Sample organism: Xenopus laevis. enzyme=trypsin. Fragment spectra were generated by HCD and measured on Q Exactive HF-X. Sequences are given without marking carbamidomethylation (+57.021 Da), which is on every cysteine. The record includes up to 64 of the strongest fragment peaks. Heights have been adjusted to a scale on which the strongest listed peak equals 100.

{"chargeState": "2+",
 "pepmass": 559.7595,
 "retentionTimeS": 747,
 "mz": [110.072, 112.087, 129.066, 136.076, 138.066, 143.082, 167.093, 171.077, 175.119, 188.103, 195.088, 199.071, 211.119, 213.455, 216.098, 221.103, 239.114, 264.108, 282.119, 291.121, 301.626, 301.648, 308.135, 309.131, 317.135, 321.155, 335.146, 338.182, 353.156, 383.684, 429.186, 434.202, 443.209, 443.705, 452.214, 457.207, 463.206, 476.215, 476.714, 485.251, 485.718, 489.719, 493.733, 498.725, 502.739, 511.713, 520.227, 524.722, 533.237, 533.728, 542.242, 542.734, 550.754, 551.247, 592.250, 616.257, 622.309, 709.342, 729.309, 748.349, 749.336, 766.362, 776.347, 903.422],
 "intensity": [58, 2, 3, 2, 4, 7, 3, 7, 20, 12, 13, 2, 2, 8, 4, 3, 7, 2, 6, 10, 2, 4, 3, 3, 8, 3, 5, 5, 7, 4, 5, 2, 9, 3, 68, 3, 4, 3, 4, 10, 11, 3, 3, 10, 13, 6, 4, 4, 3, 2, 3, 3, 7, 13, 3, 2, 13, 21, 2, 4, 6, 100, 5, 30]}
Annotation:
* 175.12 = y1
* 338.18 = y2
* 485.25 = y3
* 622.31 = y4
* 709.34 = y5
* 766.36 = y6
* 383.68 = y6++
* 903.42 = y7
* 452.21 = y7++
* 502.74 = y8++
* 216.10 = b2
* 353.16 = b3
* 321.16 = y2-NH3
* 748.35 = y6-H2O
* 749.34 = y6-NH3
* 443.21 = y7-H2O++
* 443.71 = y7-NH3++
* 493.73 = y8-H2O++
* 199.07 = b2-NH3
* 335.15 = b3-H2O
* 616.26 = b6-H2O
* 188.10 = a2
* 550.75 = precursor-H2O++
* 551.25 = precursor-NH3++
* 167.09 = int HG-CO
* 195.09 = int HG
* 211.12 = int TH-CO
* 221.10 = int TH-H2O
* 239.11 = int TH
* 264.11 = int HGS-H2O
* 282.12 = int HGS
* 429.19 = int GSHF
* 110.07 = immonium H
* 112.09 = immonium R-NH3
* 136.08 = immonium Y
Possible peptides:
1. NTHGSHFYR: 0.99
PTMs: none | Theoretical neutral mass: 1117.5053 Da | Precursor error: -0.8 ppm | Explained intensity: 78% | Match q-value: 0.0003 | From protein: Integrin-binding sialoprotein (ibsp.L, B3SXQ6) | Position in protein: 37-45 | Protein's organism: Xenopus laevis | Precursor neutral mass: 1117.504 Da